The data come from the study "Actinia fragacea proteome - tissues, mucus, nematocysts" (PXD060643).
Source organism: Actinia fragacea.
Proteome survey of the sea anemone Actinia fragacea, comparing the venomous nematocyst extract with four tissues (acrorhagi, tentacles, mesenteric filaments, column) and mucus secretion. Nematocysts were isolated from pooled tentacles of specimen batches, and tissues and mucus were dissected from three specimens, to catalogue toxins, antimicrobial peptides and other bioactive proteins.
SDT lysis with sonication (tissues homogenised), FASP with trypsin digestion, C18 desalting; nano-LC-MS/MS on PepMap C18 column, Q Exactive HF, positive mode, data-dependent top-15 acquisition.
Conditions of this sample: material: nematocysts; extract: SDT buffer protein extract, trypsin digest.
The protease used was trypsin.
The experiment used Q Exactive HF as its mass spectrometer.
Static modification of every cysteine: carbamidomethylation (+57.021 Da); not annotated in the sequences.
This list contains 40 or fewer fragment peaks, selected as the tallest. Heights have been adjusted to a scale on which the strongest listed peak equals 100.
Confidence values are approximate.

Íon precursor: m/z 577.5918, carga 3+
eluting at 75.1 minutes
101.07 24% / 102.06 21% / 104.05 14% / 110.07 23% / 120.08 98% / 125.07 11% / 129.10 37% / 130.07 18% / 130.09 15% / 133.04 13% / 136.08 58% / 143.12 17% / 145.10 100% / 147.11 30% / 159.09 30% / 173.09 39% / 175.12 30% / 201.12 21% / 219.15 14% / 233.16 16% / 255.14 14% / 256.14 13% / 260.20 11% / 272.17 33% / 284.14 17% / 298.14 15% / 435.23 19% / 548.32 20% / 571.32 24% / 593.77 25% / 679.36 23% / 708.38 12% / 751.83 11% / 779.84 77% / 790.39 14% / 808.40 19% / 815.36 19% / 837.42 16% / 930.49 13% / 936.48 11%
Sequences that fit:
- TAGWEPCVEMLYPR and a sodium ion in place of a proton (+21.982 Da), position not fixed by the fragments (probable)
Neutral mass: 1729.754 Da
Ions assigned: 175.12: y1; 272.17: y2; 435.23: y3; 548.32: y4; 679.36: y5; 808.40: y6; 779.84: y12++; 815.36: y13++; 173.09: b2; 255.14: y2-NH3; 790.39: y6-H2O; 145.10: a2; 102.06: imm E; 104.05: imm M; 133.04: imm C(cam); 136.08: imm Y; 159.09: imm W